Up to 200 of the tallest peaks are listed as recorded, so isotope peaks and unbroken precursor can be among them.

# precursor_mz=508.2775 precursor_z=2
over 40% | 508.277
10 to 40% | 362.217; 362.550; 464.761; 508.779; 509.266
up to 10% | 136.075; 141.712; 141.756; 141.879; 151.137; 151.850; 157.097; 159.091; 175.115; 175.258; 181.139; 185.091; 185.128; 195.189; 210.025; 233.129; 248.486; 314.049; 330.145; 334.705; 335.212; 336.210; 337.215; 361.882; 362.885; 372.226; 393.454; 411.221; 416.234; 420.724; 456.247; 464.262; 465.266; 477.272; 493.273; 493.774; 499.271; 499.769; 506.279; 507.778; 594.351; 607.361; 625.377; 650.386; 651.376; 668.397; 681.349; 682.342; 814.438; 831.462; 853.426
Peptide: SPYGGGR(+6.02)PGR(+6.02)
Confidence: 0.99
Mods: a heavy SILAC label on R7 and a heavy SILAC label on R10; Calculated mass: 1014.5398 Da; Precursor error: +0.7 ppm; Matched intensity: 64%; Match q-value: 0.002; Source protein: Small ribosomal subunit protein uS4 (RPS9, P46781); Position in protein: 163-172; Organism: Homo sapiens; Residues the ladder does not order: G4-R7, P8-G9
Marked peaks:
- 181.139: y1
- 335.212: y3
- 668.397: y7
- 334.705: y7++
- 831.462: y8
- 416.234: y8++
- 464.761: y9++
- 185.091: b2
- 681.349: b7
- 594.351: y6-NH3
- 651.376: y7-NH3
- 814.438: y8-NH3
- 456.247: y9-NH3++
- 330.145: b3-H2O
- 157.097: a2
- 499.271: precursor-H2O++
- 508.277: precursor++
- 136.075: Imm-Y
- 465.266: y9++ 13C
- 499.769: precursor-H2O++ 13C
- 508.779: precursor++ 13C

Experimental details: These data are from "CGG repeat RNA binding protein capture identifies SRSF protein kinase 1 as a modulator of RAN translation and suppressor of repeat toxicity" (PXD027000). The sample comes from Homo sapiens. Sample conditions: strain: HEK293T; material: cells; extract: FLAG pull-down of PP7-tagged RNA. The digestion used trypsin. Spectra from Orbitrap Fusion, fragmentation method HCD.